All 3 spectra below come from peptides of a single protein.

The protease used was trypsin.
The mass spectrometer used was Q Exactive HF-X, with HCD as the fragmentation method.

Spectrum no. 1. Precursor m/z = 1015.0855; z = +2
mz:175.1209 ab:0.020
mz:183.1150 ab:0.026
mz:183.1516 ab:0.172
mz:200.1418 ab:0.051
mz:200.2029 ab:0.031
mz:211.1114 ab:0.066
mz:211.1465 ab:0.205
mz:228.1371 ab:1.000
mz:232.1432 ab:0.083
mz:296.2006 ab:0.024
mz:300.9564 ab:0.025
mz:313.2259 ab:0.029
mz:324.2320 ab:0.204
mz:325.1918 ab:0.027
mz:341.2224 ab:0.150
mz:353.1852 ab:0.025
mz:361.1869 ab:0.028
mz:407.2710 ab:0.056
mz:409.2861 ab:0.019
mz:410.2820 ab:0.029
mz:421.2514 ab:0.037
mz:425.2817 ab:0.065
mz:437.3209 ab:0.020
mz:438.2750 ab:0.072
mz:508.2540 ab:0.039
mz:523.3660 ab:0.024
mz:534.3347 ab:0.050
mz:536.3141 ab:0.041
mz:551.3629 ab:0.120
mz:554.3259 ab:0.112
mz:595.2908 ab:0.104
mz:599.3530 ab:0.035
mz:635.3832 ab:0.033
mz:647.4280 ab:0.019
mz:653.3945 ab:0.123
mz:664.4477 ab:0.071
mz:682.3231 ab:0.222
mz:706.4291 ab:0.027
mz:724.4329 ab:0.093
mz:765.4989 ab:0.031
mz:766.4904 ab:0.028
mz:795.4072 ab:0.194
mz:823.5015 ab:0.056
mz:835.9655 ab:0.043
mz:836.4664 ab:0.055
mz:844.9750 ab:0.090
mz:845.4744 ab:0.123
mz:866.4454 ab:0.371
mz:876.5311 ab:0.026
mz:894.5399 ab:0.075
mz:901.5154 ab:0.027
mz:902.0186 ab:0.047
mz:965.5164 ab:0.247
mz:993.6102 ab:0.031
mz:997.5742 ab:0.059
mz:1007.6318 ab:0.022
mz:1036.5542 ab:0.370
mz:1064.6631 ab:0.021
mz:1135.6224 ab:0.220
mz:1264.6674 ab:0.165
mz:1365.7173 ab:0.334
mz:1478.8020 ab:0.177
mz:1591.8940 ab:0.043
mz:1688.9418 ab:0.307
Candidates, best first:
- LNIPILTEVAVALSSFEGR, probability 0.99
Peak annotations: y1 175.12, internal IP-28 183.15, a2 200.14, b2-17 211.11, internal IP 211.15, b2 228.14, y2 232.14, a3 313.23, internal IPI 324.23, internal NIP 325.19, b3 341.22, y3 361.19, a4 410.28, b4-17 421.25, internal PILT 425.28, internal IPIL 437.32, b4 438.28, y4 508.25, a5 523.37, b5-17 534.33, b5 551.36, internal PILTE 554.33, y5 595.29, internal PILTEV 653.39, b6 664.45, y6 682.32, b7 765.50, y7 795.41, y16-18^2 835.97, y16-17^2 836.47, y16^2 844.98, y16^2 isotope 845.47, y8 866.45, b8-18 876.53, b8 894.54, y17^2 901.52, y17^2 isotope 902.02, y9 965.52, b9 993.61, y10 1036.55, y11 1135.62, y12 1264.67, y13 1365.72, y14 1478.80, y15 1591.89, y16 1688.94

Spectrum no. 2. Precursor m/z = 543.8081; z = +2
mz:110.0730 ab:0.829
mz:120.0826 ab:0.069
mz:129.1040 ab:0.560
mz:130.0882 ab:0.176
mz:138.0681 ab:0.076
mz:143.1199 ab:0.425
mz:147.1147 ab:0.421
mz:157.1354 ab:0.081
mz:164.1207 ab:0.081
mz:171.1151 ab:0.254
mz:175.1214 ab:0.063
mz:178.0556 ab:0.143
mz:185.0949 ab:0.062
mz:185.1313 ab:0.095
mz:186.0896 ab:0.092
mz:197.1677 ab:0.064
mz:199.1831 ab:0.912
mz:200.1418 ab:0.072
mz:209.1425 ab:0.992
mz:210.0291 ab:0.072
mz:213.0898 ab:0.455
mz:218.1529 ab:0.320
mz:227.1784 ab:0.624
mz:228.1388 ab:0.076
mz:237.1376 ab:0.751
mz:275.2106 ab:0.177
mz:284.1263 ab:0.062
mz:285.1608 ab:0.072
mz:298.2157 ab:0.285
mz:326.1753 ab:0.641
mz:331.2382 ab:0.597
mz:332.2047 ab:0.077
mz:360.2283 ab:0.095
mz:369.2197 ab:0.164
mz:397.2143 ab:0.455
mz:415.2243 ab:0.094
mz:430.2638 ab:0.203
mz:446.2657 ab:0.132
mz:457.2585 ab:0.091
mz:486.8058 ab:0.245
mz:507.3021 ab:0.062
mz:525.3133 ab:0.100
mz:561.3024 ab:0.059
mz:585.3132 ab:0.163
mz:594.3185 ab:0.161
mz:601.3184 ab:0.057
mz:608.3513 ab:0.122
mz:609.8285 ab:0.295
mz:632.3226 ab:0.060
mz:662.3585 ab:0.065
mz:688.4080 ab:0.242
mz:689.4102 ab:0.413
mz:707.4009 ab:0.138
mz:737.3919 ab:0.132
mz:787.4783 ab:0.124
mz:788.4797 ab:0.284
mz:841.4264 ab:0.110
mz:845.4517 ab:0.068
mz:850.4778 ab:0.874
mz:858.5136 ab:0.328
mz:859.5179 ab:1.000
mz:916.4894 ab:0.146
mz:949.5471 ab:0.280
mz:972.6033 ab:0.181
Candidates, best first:
- HVLETFGGVK, probability 0.99
Peak annotations: Imm-H 110.07, Imm-F 120.08, y1-18 129.10, y1-17 130.09, y1 147.11, a2 209.14, b2 237.14, y4 360.23, y5 507.30, y6 608.35, y7 737.39, b8 841.43, y8 850.48, y9 949.55

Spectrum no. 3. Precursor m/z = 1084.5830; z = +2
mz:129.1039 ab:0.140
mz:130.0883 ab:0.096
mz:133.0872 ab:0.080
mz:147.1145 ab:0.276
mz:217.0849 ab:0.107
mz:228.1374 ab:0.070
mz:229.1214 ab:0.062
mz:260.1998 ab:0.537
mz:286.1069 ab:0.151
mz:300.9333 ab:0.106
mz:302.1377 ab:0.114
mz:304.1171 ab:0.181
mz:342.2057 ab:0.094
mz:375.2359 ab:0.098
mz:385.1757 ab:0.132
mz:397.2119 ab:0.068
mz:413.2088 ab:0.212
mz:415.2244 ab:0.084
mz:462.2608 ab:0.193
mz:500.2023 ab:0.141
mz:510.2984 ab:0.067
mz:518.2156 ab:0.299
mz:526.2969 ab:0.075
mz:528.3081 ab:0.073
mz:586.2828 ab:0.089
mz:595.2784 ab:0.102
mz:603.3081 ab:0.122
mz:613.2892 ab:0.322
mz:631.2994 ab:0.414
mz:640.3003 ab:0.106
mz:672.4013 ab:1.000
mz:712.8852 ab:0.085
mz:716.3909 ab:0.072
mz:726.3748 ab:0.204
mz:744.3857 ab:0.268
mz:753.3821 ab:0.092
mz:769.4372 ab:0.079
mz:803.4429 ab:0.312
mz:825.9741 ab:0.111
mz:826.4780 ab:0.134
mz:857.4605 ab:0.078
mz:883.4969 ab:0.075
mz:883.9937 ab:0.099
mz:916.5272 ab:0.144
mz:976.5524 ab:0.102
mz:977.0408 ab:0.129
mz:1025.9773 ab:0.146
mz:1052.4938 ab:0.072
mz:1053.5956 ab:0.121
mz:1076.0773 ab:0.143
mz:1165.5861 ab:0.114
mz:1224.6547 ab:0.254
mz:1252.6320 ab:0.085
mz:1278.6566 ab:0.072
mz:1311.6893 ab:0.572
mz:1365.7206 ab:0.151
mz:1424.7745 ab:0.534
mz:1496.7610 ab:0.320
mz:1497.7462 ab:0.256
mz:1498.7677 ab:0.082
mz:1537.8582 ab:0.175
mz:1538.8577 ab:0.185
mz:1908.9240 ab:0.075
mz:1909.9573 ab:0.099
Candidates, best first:
- TDSVDLIISGNHLMPLSDIK, probability 0.99
Peak annotations: y1-18 129.10, y1-17 130.09, y1 147.11, b2 217.08, internal DL 229.12, y2 260.20, b3-18 286.11, internal DSV 302.14, b3 304.12, internal DLI 342.21, b4-18 385.18, internal PLSD 413.21, internal SVDL 415.22, y4 462.26, b5-18 500.20, b5 518.22, internal PLSDI 526.30, a6 603.31, b6-18 613.29, b6 631.30, y6 672.40, y13^2 712.89, a7 716.39, b7-18 726.37, b7 744.39, y14^2 769.44, y7 803.44, y15^2 825.97, y15^2 isotope 826.48, y16^2 883.50, y16^2 isotope 883.99, y8 916.53, y9 1053.60, y11 1224.65, b12 1252.63, y12 1311.69, b13 1365.72, y13 1424.77, b14 1496.76, y14 1537.86, y14 isotope 1538.86

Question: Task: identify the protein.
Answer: UDP-N-acetylmuramoylalanine--D-glutamate ligase (murD, A0AB35FYL0, Leuconostoc gelidum).

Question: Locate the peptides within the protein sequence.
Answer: LNIPILTEVAVALSSFEGR (93-111), TDSVDLIISGNHLMPLSDIK (252-271), HVLETFGGVK (300-309).

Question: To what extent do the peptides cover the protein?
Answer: 49 of the 448 residues, or 11%.